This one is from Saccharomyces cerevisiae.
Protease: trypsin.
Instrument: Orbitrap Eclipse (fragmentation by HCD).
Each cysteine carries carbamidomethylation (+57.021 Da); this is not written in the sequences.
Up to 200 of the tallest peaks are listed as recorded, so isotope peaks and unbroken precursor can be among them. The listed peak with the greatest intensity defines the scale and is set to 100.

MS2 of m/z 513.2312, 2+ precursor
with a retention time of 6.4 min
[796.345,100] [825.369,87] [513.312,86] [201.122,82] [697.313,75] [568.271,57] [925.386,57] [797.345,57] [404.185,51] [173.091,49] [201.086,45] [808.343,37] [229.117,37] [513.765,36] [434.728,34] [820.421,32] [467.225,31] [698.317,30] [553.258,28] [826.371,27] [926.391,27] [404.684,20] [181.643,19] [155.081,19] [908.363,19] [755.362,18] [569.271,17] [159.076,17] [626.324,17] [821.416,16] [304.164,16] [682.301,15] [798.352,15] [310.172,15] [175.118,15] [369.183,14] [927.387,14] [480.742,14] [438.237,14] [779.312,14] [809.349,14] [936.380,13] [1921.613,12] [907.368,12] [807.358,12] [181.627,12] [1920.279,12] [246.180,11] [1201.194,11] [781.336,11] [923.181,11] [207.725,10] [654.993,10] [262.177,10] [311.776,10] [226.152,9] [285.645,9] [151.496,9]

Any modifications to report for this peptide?
No modifications to list.

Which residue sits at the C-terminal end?
R, arginine.

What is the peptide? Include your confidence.
AEQETYER (confidence 99%)

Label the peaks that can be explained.
y1+ at 175.118, y2+ at 304.164, y3+ at 467.225, y4+ at 568.271, y5+ at 697.313, y6+ at 825.369, b2+ at 201.086, y6-H2O+ at 807.358, y6-NH3+ at 808.343, y6-H2O++ at 404.185, a2+ at 173.091, y6-H2O++ 13C at 404.684, y4+ 13C at 569.271, y5+ 13C at 698.317, y6-NH3+ 13C at 809.349, y6+ 13C at 826.371